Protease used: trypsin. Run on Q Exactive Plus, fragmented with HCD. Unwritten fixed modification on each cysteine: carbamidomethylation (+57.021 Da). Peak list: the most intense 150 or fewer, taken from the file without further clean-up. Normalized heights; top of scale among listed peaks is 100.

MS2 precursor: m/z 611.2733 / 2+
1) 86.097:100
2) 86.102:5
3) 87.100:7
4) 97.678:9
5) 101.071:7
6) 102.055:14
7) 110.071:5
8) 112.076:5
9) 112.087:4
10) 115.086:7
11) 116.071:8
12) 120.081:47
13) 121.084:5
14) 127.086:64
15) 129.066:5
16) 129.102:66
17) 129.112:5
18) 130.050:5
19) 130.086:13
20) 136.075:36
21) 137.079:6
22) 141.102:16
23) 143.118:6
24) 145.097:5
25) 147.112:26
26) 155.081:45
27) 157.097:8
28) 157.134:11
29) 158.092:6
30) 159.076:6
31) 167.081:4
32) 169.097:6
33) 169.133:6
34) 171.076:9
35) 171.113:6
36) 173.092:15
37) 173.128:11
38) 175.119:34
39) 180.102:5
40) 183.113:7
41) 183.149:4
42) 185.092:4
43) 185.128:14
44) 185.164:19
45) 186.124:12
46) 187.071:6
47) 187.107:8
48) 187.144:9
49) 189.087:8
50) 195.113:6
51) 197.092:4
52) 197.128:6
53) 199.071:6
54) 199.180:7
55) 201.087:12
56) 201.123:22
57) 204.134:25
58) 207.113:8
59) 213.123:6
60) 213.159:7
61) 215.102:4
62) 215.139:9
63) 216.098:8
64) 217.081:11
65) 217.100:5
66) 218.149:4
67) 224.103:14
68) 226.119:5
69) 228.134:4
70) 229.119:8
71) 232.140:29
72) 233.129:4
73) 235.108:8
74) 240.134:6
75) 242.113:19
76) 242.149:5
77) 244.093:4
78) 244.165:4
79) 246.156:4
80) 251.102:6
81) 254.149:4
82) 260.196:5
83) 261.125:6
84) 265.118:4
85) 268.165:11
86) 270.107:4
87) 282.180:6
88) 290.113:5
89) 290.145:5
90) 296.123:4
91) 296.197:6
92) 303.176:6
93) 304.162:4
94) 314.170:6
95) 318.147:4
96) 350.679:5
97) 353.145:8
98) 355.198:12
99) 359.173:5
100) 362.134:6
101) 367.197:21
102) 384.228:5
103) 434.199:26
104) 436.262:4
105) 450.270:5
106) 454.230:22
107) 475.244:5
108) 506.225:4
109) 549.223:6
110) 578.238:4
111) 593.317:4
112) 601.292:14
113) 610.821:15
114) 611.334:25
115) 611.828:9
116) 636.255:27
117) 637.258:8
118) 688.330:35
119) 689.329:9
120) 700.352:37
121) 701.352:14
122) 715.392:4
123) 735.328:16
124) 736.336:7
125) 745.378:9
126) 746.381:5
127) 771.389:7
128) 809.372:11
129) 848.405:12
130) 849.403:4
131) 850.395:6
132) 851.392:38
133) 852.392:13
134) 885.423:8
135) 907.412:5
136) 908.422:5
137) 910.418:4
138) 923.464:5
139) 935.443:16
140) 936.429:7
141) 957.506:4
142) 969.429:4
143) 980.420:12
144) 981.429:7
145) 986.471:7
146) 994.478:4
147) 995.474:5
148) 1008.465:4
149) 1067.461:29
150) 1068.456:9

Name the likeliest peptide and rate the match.
- GPSEYSFSYGK (prob. 99%)

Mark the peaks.
E immonium (102.055), F immonium (120.081), F immonium isotope (121.084), a2 (127.086), y1-H2O (129.102), y1-NH3 (130.086), Y immonium (136.075), Y immonium isotope (137.079), y1 (147.112), b2 (155.081), y2-H2O (186.124), y2-NH3 (187.107), y2 (204.134), b3-H2O (224.103), b3 (242.113), b4-H2O (353.145), y3 (367.197), y4 (454.230), y5 (601.292), y6 (688.330), y6 isotope (689.329), y7 (851.392), y7 isotope (852.392), y9 (1067.461), y9 isotope (1068.456)

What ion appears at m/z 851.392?
At m/z 851.392 the ion is y7, which denotes the last 7 residues (YSFSYGK), charge 1+.

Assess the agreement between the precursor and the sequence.
Taking 611.2748 as the calculated m/z, the error equals -2.4 ppm.